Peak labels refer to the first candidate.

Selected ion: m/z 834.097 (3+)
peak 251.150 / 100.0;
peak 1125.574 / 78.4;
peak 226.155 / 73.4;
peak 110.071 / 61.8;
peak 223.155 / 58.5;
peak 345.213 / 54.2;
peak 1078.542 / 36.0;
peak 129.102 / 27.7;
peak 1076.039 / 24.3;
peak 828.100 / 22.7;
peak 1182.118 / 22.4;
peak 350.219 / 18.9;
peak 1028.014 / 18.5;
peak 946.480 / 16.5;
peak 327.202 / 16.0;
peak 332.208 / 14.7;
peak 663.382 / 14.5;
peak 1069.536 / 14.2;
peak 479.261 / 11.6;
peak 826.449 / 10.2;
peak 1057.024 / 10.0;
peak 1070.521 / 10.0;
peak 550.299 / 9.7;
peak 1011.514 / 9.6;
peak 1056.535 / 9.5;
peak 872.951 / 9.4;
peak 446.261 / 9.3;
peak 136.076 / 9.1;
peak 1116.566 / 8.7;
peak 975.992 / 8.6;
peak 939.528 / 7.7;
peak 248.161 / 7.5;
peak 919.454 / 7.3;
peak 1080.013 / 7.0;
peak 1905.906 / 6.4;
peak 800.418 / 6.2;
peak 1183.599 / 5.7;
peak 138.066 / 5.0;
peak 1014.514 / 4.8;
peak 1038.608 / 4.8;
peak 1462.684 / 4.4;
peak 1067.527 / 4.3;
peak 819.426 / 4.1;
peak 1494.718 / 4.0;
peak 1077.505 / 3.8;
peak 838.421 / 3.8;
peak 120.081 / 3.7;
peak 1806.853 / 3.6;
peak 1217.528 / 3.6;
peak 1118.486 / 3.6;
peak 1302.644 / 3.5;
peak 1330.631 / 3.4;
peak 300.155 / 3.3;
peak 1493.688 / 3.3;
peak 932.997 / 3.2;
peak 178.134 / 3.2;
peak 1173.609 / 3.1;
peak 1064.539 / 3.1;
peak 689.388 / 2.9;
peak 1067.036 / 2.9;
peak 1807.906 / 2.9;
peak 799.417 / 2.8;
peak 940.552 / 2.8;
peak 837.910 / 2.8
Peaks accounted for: 248.161 = y2 +KT | 345.213 = y3 +P | 446.261 = y4 +T | 1302.644 = y11 | 1462.684 = y12 +C(+57.02) | 837.910 = y14++ +LV | 919.454 = y15++ +Y | 975.992 = y16++ +L | 1011.514 = y17++ +A | 1076.039 = y18++ +E | 1125.574 = y19++ +V | 1182.118 = y20++ +L | 251.150 = b2 +HL | 350.219 = b3 +V | 479.261 = b4 +E | 550.299 = b5 +A | 663.382 = b6 +L | 826.449 = b7 +Y | 939.528 = b8 +L | 1038.608 = b9 +V | 799.417 = b14++ | 872.951 = b15++ +F | 946.480 = b16++ +F | 1028.014 = b17++ +Y | 1078.542 = b18++ +T | 327.202 = y3-H2O | 1067.036 = y18-H2O++ | 1067.527 = y18-NH3++ | 1173.609 = y20-NH3++ | 332.208 = b3-H2O | 1069.536 = b18-H2O++ | 223.155 = a2 | 828.100 = prec-H2O+++ | 226.155 = internal PK | 300.155 = internal VEA | 110.071 = immonium H | 120.081 = immonium F | 136.076 = immonium Y
Possible identities:
1) HLVEALYLVC(+57.02)GERGFFYTPKT - very high, 99%
PTMs: carbamidomethylation on C10 | Molecular formula: C117H174N28O31S | Monoisotopic mass: 2499.2621 Da | Order not shown by the fragments: G11-G14, K20-T21

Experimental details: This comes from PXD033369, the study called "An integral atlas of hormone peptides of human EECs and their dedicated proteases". Organism: Homo sapiens. Sample details: genotype: CPE knockout. Digestion protocol: none (no protease). Which instrument? Orbitrap Exploris 480.